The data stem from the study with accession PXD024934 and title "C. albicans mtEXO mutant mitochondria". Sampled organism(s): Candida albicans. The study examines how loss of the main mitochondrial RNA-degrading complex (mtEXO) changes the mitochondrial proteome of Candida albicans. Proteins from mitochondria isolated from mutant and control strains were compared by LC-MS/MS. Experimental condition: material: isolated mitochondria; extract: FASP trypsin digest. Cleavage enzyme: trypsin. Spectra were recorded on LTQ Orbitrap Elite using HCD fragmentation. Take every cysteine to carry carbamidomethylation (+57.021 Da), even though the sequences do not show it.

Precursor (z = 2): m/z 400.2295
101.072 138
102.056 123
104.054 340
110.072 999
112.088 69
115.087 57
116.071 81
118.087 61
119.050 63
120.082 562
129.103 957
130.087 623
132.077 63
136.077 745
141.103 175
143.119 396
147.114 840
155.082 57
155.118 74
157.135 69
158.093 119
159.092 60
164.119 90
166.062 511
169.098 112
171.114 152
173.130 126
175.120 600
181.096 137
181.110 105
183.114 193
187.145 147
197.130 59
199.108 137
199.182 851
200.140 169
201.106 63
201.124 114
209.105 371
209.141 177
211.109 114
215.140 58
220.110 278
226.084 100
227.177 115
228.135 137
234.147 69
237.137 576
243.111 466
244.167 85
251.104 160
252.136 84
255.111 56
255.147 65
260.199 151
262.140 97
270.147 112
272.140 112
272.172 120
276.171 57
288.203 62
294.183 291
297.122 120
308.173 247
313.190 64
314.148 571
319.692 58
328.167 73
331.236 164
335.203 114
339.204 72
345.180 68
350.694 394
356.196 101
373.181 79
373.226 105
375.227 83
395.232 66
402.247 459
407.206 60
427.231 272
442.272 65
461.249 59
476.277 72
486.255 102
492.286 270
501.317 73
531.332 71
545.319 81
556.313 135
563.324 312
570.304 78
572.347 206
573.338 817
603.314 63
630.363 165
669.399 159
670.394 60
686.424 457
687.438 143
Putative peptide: VHAPTFK (confidence 99%)
Modifications: none | Formula: C38H58N10O9 | Calculated mass: 798.4388 Da | Precursor error: +7.0 ppm | Bond coverage: 6 of 6 | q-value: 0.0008 | Source protein: Tyrosine specific protein phosphatases domain-containing protein (CAALFM_C500750CA, A0A1D8PN11) | Protein positions: 356-362 | Residues the ladder does not order: none
Fragment assignments: immonium H = 110.072, y1-18 = 129.103, y1 = 147.114, y1-17 = 130.087, b2 = 237.137, immonium F = 120.082, y6^2+ = 350.694, y5 = 563.324, y2 = 294.183, y4 = 492.286, b3 = 308.173, a2 = 209.141, int. APT = 270.147, int. APT-18 = 252.136, y3 = 395.232, int. HAPT = 407.206, y2-18 = 276.171